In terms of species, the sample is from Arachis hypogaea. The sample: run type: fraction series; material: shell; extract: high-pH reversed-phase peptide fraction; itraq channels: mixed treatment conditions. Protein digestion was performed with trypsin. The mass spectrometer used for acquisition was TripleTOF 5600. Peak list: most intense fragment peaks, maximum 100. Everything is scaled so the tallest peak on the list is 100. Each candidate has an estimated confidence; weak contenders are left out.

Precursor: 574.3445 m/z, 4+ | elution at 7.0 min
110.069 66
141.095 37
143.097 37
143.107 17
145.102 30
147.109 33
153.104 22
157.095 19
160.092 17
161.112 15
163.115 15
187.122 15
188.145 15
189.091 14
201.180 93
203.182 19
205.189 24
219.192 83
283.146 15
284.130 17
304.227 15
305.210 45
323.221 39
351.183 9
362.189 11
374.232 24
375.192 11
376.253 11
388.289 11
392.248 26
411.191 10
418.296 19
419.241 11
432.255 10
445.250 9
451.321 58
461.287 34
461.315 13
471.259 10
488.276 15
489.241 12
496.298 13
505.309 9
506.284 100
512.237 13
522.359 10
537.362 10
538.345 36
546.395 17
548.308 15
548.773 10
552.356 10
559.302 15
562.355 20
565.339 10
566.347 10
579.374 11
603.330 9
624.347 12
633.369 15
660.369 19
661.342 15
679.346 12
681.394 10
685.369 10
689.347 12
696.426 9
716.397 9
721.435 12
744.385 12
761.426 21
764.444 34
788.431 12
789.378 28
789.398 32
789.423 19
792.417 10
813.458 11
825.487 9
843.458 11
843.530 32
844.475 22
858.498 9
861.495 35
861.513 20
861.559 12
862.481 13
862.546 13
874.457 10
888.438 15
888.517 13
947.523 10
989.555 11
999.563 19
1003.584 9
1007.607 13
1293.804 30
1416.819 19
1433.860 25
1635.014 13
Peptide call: (itraq8)-SNPGEVIK(itraq8)PGQQK(itraq8)
Posterior probability: 99%
Calculated monoisotopic mass: 2293.3522 Da
Cleavages seen: 10 of 12
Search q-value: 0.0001
Order not shown by the fragments: V6-I7, G10-Q11
Ion assignments:
305.21 intact tag
392.25 b1
451.32 y1
488.28 b2-H2O
506.28 b2
562.36 y2-NH3
579.37 y2
603.33 b3
660.37 b4
764.44 y4
789.40 b5
844.48 y5-NH3
858.50 b11++
861.51 y5
1293.80 y6
1416.82 b8-NH3
1433.86 b8
1635.01 y9